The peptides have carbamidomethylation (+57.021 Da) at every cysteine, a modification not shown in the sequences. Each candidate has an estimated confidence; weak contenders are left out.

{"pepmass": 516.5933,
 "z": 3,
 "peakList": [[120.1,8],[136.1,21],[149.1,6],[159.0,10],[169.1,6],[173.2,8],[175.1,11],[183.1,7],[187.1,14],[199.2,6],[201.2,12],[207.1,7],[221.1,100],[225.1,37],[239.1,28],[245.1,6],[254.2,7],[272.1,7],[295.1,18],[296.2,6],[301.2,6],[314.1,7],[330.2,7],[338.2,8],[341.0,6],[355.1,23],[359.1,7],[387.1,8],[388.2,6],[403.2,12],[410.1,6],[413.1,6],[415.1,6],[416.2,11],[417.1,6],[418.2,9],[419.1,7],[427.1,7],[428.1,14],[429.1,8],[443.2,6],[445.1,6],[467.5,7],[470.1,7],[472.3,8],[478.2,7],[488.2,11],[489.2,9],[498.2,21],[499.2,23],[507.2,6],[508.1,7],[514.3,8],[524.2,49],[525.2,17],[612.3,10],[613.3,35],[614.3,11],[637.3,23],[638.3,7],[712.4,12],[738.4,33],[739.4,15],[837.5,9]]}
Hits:
- AYT(ph)PVVVTLWYR (0.99)
Modifications: phosphorylation on T3
Bond coverage: 8 of 11
Taxon: Homo sapiens
Residues whose order the peaks leave open: A1-T3, P4-V5
Fragment annotation:
- 524.2: y3+
- 613.3: b6-H3PO4+
- 738.4: y5+
- 637.3: y4+
- 136.1: immonium Y
- 525.2: y3+ 13C
- 739.4: y5+ 13C
- 712.4: b7-H3PO4+
- 175.1: y1+
- 416.2: b3+
- 614.3: b6-H3PO4+ 13C
- 159.0: immonium W
- 612.3: b5+
- 837.5: y6+
- 338.2: y2+
- 514.3: b5-H3PO4+
- 207.1: a2+
- 507.2: y3-NH3+

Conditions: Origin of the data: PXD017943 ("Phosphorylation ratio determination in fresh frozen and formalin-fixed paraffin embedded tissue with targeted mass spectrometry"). The analysed material came from Homo sapiens. The sample: material: fresh frozen brain tissue; clinical group: normal brain. Mass spectrometer: Orbitrap Fusion Lumos. Low-resolution MS/MS; allow 0.5 m/z on fragment masses.